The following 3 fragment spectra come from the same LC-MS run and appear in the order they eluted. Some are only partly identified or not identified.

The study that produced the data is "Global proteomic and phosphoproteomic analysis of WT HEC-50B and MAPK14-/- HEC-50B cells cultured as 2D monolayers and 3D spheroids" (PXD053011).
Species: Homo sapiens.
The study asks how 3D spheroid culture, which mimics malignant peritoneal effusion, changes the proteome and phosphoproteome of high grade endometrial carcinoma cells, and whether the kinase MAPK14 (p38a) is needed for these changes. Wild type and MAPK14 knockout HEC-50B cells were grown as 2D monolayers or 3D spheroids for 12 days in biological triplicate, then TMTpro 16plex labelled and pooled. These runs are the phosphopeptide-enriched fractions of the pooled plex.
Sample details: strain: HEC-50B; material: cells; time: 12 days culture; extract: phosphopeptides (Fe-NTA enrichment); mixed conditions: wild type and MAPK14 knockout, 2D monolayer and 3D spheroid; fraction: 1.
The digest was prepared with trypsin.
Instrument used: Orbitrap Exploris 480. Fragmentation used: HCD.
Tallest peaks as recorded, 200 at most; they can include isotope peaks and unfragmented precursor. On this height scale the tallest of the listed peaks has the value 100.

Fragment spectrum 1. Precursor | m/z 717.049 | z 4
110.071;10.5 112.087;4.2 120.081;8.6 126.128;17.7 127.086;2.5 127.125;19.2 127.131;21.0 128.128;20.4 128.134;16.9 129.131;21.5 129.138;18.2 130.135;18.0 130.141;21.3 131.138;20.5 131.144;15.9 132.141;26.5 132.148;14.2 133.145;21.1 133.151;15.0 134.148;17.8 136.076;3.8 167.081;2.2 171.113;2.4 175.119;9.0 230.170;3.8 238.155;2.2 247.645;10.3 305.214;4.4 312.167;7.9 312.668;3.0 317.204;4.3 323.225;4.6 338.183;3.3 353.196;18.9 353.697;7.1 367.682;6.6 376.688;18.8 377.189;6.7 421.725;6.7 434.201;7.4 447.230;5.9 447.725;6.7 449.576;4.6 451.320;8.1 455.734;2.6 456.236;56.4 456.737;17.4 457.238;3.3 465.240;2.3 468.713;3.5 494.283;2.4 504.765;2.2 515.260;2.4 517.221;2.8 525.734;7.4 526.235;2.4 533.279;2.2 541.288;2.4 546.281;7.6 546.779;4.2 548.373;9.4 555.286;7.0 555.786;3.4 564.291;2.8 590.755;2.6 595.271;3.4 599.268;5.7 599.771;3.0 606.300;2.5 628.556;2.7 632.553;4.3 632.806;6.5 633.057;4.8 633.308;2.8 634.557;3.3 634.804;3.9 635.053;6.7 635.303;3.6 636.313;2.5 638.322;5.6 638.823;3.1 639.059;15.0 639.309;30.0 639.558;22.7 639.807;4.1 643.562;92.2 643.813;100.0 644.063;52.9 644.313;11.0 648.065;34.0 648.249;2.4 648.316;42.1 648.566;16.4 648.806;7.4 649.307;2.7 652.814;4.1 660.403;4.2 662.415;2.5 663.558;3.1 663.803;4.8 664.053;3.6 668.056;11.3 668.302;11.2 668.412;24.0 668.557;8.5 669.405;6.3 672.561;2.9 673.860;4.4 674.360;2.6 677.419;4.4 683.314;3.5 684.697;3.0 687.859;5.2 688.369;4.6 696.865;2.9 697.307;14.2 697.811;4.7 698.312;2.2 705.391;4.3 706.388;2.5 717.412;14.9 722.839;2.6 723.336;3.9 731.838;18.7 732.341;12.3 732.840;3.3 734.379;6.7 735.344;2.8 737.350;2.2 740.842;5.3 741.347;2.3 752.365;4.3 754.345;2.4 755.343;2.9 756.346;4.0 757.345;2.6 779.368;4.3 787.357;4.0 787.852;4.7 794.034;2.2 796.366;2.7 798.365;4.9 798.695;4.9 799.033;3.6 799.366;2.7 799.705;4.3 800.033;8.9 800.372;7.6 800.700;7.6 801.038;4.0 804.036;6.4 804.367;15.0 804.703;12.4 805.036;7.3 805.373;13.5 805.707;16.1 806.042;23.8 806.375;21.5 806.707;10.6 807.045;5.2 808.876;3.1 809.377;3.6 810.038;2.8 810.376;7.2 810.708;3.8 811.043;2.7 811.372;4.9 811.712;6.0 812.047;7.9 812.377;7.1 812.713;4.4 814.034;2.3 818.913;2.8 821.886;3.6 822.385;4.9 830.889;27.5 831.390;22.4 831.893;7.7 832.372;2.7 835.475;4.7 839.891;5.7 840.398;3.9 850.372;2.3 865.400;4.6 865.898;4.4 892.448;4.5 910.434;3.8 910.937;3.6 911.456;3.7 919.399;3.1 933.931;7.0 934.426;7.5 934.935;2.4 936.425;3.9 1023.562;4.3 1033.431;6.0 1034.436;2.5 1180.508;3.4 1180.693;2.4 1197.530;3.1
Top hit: [TMTpro]-ERDHS[Phospho]PT[Phospho]PSVFNS[Phospho]DEERYR (confidence 80%) or [TMTpro]-ERDHS[Phospho]PTPS[Phospho]VFNS[Phospho]DEERYR (confidence 15%)
Precursor neutral mass: 2864.167 Da
What each peak is, taking the likeliest candidate:
m/z 110.071: Imm-H
m/z 112.087: Imm-R-17
m/z 120.081: Imm-F
m/z 126.128: reporter ion
m/z 127.125: reporter ion
m/z 127.131: reporter ion
m/z 128.128: reporter ion
m/z 128.134: reporter ion
m/z 129.131: reporter ion
m/z 129.138: reporter ion
m/z 130.135: reporter ion
m/z 130.141: reporter ion
m/z 131.138: reporter ion
m/z 131.144: reporter ion
m/z 132.141: reporter ion
m/z 132.148: reporter ion
m/z 133.145: reporter ion
m/z 133.151: reporter ion
m/z 134.148: reporter ion
m/z 136.076: Imm-Y
m/z 175.119: y1
m/z 247.645: y3^2+
m/z 305.214: cleaved tag
m/z 312.167: y4^2+
m/z 312.668: y4^2+ M+1
m/z 338.183: y2
m/z 353.196: b3^2+
m/z 353.697: b3^2+ M+1
m/z 367.682: y5-18^2+
m/z 376.688: y5^2+
m/z 377.189: y5^2+ M+1
m/z 421.725: b4^2+
m/z 434.201: y6^2+
m/z 456.236: b5-98^2+
m/z 456.737: b5-98^2+ M+1
m/z 457.238: b5-98^2+ M+2
m/z 468.713: y7-98^2+
m/z 494.283: y3
m/z 504.765: b6-98^2+
m/z 525.734: y8-98^2+
m/z 526.235: y8-98^2+ M+1
m/z 595.271: b7-98^2+
m/z 599.268: y9-98^2+
m/z 599.771: y9-98^2+ M+1
m/z 606.300: y4-17
m/z 648.806: y10-98^2+
m/z 649.307: y10-98^2+ M+1
m/z 705.391: b3
m/z 706.388: b3 M+1
m/z 735.344: y5-17
m/z 740.842: y12-98^2+
m/z 741.347: y12-98^2+ M+1
m/z 752.365: y5
m/z 810.376: b11-98^2+
m/z 850.372: y6-17
m/z 936.425: y7-98
m/z 1197.530: y9-98

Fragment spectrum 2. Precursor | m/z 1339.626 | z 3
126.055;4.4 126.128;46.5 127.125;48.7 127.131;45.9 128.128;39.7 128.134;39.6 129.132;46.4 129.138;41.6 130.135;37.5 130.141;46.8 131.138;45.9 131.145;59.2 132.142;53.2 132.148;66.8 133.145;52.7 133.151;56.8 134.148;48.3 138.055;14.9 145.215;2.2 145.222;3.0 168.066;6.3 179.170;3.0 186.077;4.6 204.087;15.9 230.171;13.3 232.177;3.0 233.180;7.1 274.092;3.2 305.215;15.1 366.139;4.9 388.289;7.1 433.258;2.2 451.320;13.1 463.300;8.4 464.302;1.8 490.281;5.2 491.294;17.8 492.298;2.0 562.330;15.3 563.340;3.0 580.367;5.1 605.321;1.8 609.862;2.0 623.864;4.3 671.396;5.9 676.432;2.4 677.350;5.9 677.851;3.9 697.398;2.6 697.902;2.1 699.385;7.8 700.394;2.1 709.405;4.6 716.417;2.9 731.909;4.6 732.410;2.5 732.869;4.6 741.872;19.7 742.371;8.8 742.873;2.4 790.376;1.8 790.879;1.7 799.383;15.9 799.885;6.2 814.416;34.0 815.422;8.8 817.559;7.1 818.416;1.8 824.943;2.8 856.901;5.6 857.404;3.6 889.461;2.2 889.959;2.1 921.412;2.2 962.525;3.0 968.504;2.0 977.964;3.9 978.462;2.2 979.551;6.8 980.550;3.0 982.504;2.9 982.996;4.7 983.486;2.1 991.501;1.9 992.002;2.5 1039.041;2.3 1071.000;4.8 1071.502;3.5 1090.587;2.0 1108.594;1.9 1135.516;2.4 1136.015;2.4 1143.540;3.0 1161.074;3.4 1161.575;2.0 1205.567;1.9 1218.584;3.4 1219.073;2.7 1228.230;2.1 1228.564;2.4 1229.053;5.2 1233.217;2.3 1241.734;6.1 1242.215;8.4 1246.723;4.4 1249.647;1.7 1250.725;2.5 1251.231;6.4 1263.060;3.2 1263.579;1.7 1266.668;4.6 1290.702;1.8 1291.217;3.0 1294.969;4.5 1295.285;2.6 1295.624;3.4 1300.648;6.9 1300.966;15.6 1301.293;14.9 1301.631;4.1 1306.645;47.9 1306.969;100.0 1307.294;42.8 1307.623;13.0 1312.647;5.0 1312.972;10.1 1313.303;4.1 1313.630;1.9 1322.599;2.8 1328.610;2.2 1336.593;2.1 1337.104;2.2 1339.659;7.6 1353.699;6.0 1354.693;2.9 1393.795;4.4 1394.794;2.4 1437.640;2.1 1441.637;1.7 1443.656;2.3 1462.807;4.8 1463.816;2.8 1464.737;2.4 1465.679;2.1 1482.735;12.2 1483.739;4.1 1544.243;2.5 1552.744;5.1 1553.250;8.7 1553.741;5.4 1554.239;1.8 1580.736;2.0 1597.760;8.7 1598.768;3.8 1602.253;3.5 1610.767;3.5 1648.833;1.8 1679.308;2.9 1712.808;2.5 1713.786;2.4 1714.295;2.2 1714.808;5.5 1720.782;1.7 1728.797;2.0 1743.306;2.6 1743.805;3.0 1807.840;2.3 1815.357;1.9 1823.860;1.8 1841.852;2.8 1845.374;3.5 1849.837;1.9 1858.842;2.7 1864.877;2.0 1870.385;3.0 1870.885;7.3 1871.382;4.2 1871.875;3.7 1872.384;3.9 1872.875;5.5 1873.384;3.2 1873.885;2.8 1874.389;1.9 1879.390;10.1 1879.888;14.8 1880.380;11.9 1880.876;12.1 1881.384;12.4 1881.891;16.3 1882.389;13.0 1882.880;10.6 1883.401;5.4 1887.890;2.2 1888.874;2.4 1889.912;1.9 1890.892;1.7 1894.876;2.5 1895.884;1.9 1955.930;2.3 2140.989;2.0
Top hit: [TMTpro]-WAHDK[TMTpro]FS[Phospho]GEEGEIEDDESGTENREEK[TMTpro] with an M+1 precursor (confidence 99%)
Theoretical neutral mass: 4014.8578 Da; Precursor neutral mass: 4015.856 Da (M+1 peak); Order taken from the database: S7-E9, G11-E12
What each peak is:
m/z 126.128: reporter ion
m/z 127.125: reporter ion
m/z 127.131: reporter ion
m/z 128.128: reporter ion
m/z 128.134: reporter ion
m/z 129.132: reporter ion
m/z 129.138: reporter ion
m/z 130.135: reporter ion
m/z 130.141: reporter ion
m/z 131.138: reporter ion
m/z 131.145: reporter ion
m/z 132.142: reporter ion
m/z 132.148: reporter ion
m/z 133.145: reporter ion
m/z 133.151: reporter ion
m/z 134.148: reporter ion
m/z 305.215: cleaved tag
m/z 433.258: y4^2+
m/z 451.320: y1
m/z 463.300: a1
m/z 464.302: a1 M+1
m/z 490.281: y5^2+
m/z 491.294: b1
m/z 492.298: b1 M+1
m/z 562.330: b2
m/z 580.367: y2
m/z 605.321: y7^2+
m/z 623.864: b5^2+
m/z 671.396: a3
m/z 677.350: y9^2+
m/z 677.851: y9^2+ M+1
m/z 697.398: b6^2+
m/z 697.902: b6^2+ M+1
m/z 699.385: b3
m/z 700.394: b3 M+1
m/z 709.405: y3
m/z 731.909: b7-98^2+
m/z 732.410: b7-98^2+ M+1
m/z 732.869: y10-18^2+
m/z 741.872: y10^2+
m/z 742.371: y10^2+ M+1
m/z 742.873: y10^2+ M+2
m/z 790.376: y11-18^2+
m/z 790.879: y11-18^2+ M+1
m/z 799.383: y11^2+
m/z 799.885: y11^2+ M+1
m/z 814.416: b4
m/z 815.422: b4 M+1
m/z 824.943: b9-98^2+
m/z 856.901: y12^2+
m/z 857.404: y12^2+ M+1
m/z 889.461: b10-98^2+
m/z 889.959: b10-98^2+ M+1
m/z 921.412: y13^2+
m/z 962.525: y5-17
m/z 977.964: y14^2+
m/z 978.462: y14^2+ M+1
m/z 979.551: y5
m/z 980.550: y5 M+1
m/z 982.504: b12-98^2+
m/z 1039.041: b13-98^2+
m/z 1071.000: y16^2+
m/z 1071.502: y16^2+ M+1
m/z 1090.587: y6-18
m/z 1108.594: y6
m/z 1135.516: y17^2+
m/z 1136.015: y17^2+ M+1
m/z 1143.540: b14-18^2+
m/z 1161.074: b15-98^2+
m/z 1161.575: b15-98^2+ M+1
m/z 1218.584: b16-98^2+
m/z 1246.723: b5
m/z 1249.647: y8-17
m/z 1263.060: y20-98^2+
m/z 1266.668: y8
m/z 1306.645: p-98^3+
m/z 1306.969: p-98^3+ M+1
m/z 1307.294: p-98^3+ M+2
m/z 1307.623: p-98^3+ M+3
m/z 1336.593: y21-98^2+
m/z 1337.104: y21-98^2+ M+1
m/z 1353.699: y9
m/z 1354.693: y9 M+1
m/z 1393.795: b6
m/z 1394.794: b6 M+1
m/z 1462.807: b7-98
m/z 1463.816: b7-98 M+1
m/z 1464.737: y10-18
m/z 1482.735: y10
m/z 1483.739: y10 M+1
m/z 1552.744: y22-98^2+
m/z 1553.250: y22-98^2+ M+1
m/z 1553.741: y22-98^2+ M+2
m/z 1554.239: y22-98^2+ M+3
m/z 1580.736: y11-17
m/z 1597.760: y11
m/z 1598.768: y11 M+1
m/z 1712.808: y12
m/z 1841.852: y13
m/z 2140.989: y16

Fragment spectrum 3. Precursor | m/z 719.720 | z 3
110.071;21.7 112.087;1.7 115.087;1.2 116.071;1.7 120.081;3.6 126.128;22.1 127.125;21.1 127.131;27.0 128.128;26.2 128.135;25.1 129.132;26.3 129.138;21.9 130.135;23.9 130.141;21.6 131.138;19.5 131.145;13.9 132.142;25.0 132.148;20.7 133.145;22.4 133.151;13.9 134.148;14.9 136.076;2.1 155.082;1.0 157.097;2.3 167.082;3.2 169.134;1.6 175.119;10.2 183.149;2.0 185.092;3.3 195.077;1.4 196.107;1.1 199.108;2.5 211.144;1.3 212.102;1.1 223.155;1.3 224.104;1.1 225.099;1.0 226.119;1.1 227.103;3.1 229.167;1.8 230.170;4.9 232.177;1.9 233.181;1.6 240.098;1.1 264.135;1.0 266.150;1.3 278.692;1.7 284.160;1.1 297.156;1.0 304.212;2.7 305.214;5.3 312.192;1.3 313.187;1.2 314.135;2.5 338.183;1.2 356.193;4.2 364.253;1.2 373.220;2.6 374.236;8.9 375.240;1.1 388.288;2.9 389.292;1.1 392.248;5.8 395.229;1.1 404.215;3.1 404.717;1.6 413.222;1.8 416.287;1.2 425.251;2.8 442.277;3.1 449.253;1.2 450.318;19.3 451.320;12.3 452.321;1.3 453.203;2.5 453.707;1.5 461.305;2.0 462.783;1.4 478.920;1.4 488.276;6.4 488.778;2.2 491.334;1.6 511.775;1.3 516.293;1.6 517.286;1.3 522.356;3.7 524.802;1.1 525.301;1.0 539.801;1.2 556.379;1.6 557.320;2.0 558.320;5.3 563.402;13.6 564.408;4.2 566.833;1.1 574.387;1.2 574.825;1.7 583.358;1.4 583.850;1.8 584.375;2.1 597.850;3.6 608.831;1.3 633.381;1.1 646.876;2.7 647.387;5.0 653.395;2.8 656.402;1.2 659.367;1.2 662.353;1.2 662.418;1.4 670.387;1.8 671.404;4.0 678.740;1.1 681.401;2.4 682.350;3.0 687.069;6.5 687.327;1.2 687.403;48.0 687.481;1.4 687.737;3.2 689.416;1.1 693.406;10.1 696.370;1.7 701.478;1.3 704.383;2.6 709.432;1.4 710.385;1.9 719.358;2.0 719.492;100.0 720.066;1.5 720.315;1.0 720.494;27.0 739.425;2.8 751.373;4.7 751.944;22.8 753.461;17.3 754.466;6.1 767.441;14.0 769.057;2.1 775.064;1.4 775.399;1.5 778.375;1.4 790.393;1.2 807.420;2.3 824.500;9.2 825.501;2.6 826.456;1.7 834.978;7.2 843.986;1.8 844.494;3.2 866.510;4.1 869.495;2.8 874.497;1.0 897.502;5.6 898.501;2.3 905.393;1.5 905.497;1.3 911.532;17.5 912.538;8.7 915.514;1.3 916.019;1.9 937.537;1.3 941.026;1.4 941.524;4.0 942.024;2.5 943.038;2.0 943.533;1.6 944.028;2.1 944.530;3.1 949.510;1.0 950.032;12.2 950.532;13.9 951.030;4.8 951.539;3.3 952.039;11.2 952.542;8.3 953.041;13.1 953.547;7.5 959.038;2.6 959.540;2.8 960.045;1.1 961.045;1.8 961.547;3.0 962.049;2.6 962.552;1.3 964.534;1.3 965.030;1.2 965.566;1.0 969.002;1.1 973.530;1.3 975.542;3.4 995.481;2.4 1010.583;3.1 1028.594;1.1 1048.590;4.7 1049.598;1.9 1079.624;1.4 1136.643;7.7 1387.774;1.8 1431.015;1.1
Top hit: [TMTpro]-S[Phospho]PISPELHSAPLTPVAR with an M+1 precursor (confidence 90%) or [TMTpro]-SPIS[Phospho]PELHSAPLTPVAR with an M+1 precursor (confidence 5%)
Theoretical neutral mass: 2155.1363 Da; Precursor neutral mass: 2156.138 Da (M+1 peak); Order taken from the database: S1-I3, P5-E6, P11-L12, P14-A16
What each peak is, taking the likeliest candidate:
m/z 110.071: Imm-H
m/z 112.087: Imm-R-17
m/z 126.128: reporter ion
m/z 127.125: reporter ion
m/z 127.131: reporter ion
m/z 128.128: reporter ion
m/z 128.135: reporter ion
m/z 129.132: reporter ion
m/z 129.138: reporter ion
m/z 130.135: reporter ion
m/z 130.141: reporter ion
m/z 131.138: reporter ion
m/z 131.145: reporter ion
m/z 132.142: reporter ion
m/z 132.148: reporter ion
m/z 133.145: reporter ion
m/z 133.151: reporter ion
m/z 134.148: reporter ion
m/z 175.119: y1
m/z 305.214: cleaved tag
m/z 312.192: internal PLT
m/z 314.135: internal SPE
m/z 338.183: internal LHS
m/z 395.229: internal PISP
m/z 425.251: y4-17
m/z 442.277: y4
m/z 524.802: y10^2+
m/z 525.301: y10^2+ M+1
m/z 584.375: b3-98
m/z 671.404: b4-98
m/z 682.350: b3
m/z 751.373: b4-18
m/z 753.461: y7
m/z 754.466: y7 M+1
m/z 807.420: b12^2+
m/z 824.500: y8
m/z 825.501: y8 M+1
m/z 897.502: b6-98
m/z 898.501: b6-98 M+1
m/z 911.532: y9
m/z 912.538: y9 M+1
m/z 995.481: b6
m/z 1010.583: b7-98
m/z 1048.590: y10
m/z 1049.598: y10 M+1
m/z 1387.774: y13